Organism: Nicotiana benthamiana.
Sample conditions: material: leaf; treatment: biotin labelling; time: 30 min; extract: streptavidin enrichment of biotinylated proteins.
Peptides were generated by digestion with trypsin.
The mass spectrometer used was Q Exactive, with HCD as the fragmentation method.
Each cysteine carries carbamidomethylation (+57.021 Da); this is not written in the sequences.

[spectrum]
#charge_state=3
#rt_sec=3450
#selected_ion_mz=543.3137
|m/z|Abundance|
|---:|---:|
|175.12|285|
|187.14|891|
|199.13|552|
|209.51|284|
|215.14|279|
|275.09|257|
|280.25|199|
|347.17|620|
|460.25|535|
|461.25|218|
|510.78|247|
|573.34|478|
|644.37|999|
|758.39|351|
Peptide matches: {"TILSVEDILALIGDR": "99%"}
PTMs: none
Molecular formula: C72H126N18O24
Calculated mass: 1626.9192 Da
Explained intensity: 72%
Bonds covered: 7 of 14
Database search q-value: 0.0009
Residues whose order the peaks leave open: T1-I2, L3-D7, G13-D14
Fragment matches:
m/z 644.37: y6
m/z 187.14: a2
m/z 347.17: y3
m/z 460.25: y4
m/z 573.34: y5
m/z 758.39: b7
m/z 175.12: y1
m/z 215.14: b2